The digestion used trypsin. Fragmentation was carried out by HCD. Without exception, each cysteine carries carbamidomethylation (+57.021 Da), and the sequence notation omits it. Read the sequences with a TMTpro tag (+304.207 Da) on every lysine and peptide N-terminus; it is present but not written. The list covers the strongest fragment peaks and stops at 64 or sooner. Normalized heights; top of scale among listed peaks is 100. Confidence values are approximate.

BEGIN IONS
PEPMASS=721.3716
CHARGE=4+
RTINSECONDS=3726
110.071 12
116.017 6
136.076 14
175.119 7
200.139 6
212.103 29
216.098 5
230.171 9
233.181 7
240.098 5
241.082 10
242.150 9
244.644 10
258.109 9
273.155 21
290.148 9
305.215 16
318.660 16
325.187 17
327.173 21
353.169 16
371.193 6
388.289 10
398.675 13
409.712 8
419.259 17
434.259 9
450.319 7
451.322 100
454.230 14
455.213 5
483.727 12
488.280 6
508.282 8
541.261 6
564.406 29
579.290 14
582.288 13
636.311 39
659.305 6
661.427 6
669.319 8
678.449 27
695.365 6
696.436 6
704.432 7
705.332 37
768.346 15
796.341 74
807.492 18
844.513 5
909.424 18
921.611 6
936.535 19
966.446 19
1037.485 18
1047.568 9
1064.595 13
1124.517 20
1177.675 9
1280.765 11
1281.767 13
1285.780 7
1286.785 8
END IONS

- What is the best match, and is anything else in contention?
  NCGCLGASPNLEQLQEENLK - 99%

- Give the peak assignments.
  {"y1": 451.32, "b4": 796.34, "b3": 636.31, "PN internal": 212.10, "y2": 564.41, "y3": 678.45, "b8": 1124.52, "b6": 966.45, "y5": 936.54, "y4": 807.49, "b5": 909.42, "b7": 1037.49, "b1": 419.26, "PNL internal": 325.19, "whole tag": 305.22, "a4": 768.35, "b2": 579.29, "PNLE internal": 454.23, "y6": 1064.60, "PNLEQ internal": 582.29, "y7": 1177.68, "y6-NH3": 1047.57, "EQ internal": 258.11, "QL internal": 242.15, "LEQ internal": 371.19, "y3-NH3": 661.43, "EQ-H2O internal": 240.10, "GAS internal": 216.10}

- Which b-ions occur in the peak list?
  b1, b2, b3, b4, b5, b6, b7 and b8.

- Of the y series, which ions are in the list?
  y1, y2, y3, y4, y5, y6 and y7.